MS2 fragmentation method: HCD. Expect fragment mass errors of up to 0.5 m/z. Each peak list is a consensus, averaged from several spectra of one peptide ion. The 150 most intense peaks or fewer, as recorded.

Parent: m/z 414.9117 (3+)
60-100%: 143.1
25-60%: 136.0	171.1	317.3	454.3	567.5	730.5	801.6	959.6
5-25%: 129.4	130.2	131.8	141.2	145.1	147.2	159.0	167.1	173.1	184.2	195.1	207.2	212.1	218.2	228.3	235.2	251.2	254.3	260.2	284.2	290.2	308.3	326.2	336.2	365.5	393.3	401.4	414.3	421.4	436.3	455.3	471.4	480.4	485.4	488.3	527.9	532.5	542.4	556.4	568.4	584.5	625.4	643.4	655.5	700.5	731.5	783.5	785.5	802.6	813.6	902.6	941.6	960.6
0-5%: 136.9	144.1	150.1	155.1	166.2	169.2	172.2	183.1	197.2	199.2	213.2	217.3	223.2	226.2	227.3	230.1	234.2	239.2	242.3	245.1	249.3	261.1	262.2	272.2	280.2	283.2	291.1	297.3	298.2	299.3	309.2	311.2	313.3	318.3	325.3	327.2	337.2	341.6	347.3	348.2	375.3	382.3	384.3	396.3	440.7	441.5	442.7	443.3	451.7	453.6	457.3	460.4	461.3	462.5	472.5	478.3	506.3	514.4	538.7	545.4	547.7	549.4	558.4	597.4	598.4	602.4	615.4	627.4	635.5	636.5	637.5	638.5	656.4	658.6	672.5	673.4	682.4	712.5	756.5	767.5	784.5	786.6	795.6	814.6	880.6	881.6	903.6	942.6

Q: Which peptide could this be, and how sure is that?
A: LGLGTAYLHGLK
Confidence: 0.99

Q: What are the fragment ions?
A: imm(Y) = 136.0, a_2 = 143.1, y_1 = 147.2, b_2 = 171.1, y_3 = 317.3, y_7 2+ = 401.4, y_4-H2O = 436.3, y_4 = 454.3, y_4 13C = 455.3, y_9-H2O 2+ = 471.4, y_5 = 567.5, y_5 13C = 568.4, y_6 = 730.5, y_6 13C = 731.5, y_7 = 801.6, y_7 13C = 802.6, y_8 = 902.6, y_8 13C = 903.6, y_9-H2O = 941.6, y_9 = 959.6, y_9 13C = 960.6

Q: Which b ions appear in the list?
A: b2.

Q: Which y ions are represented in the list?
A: y1, y3, y4, y5, y6, y7, y8 and y9.

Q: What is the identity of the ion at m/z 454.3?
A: m/z 454.3 is labelled y_4, which refers to the last 4 residues (HGLK), charge 1+.